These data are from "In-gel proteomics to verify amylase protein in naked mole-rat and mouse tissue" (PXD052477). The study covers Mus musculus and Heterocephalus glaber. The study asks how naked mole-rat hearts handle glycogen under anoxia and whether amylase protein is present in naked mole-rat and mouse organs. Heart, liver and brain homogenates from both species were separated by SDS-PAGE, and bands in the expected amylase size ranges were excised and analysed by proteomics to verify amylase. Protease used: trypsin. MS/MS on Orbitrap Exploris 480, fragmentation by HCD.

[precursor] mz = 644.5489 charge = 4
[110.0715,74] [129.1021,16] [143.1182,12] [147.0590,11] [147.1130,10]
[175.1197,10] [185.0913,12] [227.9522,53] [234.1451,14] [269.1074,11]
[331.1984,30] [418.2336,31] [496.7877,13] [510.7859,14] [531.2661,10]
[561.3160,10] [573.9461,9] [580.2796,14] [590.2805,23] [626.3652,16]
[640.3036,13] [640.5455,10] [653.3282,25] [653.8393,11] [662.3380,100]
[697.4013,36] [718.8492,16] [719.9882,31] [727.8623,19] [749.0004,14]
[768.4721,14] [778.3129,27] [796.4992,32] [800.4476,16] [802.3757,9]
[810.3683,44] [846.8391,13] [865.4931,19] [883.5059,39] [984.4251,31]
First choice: AVGRLEAVSHTSDMHC(pam)GYGDSPSK, probability 75%; or another sequence or form, probability 25%
Explained peaks: 147.11 -> y1, 234.15 -> y2, 331.20 -> y3, 418.23 -> y4, 590.28 -> y6, 810.37 -> y8, 984.43 -> y9, 778.31 -> y14(2+), 846.84 -> y15(2+), 626.37 -> b6, 697.40 -> b7, 883.51 -> b9, 510.79 -> b10(2+), 561.32 -> b11(2+), 662.34 -> b13(2+), 727.86 -> b14(2+), 531.27 -> b15(3+), 719.99 -> b20(3+), 749.00 -> b21(3+), 129.10 -> y1-18, 865.49 -> b9-18, 653.33 -> b13-18(2+), 718.85 -> b14-18(2+), 143.12 -> a2, 185.09 -> SP internal, 269.11 -> MH internal, 110.07 -> immonium H